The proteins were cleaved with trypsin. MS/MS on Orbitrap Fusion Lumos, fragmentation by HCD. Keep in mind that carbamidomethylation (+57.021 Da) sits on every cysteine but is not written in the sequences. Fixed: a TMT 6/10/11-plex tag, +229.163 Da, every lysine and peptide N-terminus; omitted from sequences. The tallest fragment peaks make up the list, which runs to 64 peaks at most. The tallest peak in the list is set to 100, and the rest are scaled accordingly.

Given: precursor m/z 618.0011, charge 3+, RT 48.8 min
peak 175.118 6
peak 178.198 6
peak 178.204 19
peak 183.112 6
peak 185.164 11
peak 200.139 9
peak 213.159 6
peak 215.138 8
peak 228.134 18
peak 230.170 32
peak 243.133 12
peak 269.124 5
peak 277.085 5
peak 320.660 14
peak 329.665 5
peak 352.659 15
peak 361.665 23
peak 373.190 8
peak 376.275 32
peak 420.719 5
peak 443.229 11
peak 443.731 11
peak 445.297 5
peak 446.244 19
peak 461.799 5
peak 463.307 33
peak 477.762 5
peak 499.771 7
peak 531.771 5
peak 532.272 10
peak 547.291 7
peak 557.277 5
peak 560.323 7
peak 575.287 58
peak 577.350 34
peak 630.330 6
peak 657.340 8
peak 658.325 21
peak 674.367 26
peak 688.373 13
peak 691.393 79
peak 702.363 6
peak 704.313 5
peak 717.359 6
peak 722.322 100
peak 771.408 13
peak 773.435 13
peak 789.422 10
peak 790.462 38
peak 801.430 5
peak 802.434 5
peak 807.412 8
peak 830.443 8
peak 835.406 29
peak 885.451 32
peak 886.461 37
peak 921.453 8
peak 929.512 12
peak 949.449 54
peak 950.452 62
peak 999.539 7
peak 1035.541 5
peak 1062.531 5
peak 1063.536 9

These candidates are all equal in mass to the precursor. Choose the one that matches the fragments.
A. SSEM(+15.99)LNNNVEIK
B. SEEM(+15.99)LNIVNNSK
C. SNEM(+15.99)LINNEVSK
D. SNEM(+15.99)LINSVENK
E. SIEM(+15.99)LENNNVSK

Final answer: B, SEEM(+15.99)LNIVNNSK.

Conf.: very high
Ion assignments:
185.164 → int IV-CO
200.139 → int LN-CO
213.159 → int IV
228.134 → int LN
230.170 → cleaved tag
277.085 → int EM(+15.99)
376.275 → y1
445.297 → y2-H2O
446.244 → b2
463.307 → y2
547.291 → a3
557.277 → b3-H2O
560.323 → y3-NH3
575.287 → b3
577.350 → y3
658.325 → b4-CH4SO
674.367 → y4-NH3
691.393 → y4
704.313 → b4-H2O
722.322 → b4
771.408 → b5-CH4SO
773.435 → y5-NH3
790.462 → y5
807.412 → a5
835.406 → b5
885.451 → b6-CH4SO
921.453 → a6
949.449 → b6
950.452 → b6 M+1
1062.531 → b7